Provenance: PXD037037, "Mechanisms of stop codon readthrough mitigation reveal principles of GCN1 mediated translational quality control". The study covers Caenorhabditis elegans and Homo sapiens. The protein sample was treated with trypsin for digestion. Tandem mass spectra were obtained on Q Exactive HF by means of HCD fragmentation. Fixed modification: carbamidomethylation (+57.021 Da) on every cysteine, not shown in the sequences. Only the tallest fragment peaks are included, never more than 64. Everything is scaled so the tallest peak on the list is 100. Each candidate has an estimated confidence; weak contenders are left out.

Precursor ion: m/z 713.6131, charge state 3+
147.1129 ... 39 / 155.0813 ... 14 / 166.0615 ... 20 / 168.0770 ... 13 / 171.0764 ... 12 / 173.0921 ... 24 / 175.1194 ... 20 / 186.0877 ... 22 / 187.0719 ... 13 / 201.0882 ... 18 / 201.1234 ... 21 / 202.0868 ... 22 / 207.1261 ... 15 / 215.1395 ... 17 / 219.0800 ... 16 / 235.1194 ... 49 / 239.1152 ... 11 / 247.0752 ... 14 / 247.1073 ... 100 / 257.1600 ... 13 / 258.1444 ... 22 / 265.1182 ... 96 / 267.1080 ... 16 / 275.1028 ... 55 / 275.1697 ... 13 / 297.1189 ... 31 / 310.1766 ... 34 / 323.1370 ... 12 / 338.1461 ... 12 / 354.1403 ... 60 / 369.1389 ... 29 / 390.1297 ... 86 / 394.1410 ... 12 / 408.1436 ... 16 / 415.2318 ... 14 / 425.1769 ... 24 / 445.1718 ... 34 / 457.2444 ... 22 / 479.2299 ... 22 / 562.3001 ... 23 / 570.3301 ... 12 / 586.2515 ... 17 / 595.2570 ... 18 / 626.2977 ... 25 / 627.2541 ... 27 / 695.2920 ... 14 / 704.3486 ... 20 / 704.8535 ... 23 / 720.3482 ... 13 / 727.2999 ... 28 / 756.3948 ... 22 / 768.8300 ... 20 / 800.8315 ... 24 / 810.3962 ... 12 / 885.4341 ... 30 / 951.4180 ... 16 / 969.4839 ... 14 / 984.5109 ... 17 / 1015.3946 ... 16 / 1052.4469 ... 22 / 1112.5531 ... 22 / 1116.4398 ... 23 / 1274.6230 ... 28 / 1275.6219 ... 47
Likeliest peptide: EYDMFAEHTCNDFGM(+15.99)QK (confident)
Modifications: oxidation on M15
Molecular formula: C90H127N23O32S3
Monoisotopic mass: 2137.8180 Da
Precursor error: -0.2 ppm
Cleavages seen: 10 of 16
Organism: Caenorhabditis elegans
Neutral mass: 2137.817 Da
Order not fixed by the main ion series: E1-D3, A6-E7, C10-D12, G14-M15
Fragment matches: 147.1129 -> y(1) | 257.1600 -> y(2)-H2O | 258.1444 -> y(2)-NH3 | 265.1182 -> a(2) | 275.1028 -> b(2)-H2O | 275.1697 -> y(2) | 338.1461 -> AEH internal | 390.1297 -> b(3)-H2O | 394.1410 -> DMF internal | 408.1436 -> b(3) | 415.2318 -> y(4)-CH4SO | 479.2299 -> y(4) | 562.3001 -> y(5)-CH4SO | 595.2570 -> y(10)-CH4SO²⁺ | 626.2977 -> y(5) | 627.2541 -> y(10)²⁺ | 695.2920 -> y(12)-CH4SO²⁺ | 727.2999 -> y(12)²⁺ | 768.8300 -> y(13)-CH4SO²⁺ | 800.8315 -> y(13)²⁺ | 1015.3946 -> y(8) | 1052.4469 -> y(9)-CH4SO | 1116.4398 -> y(9)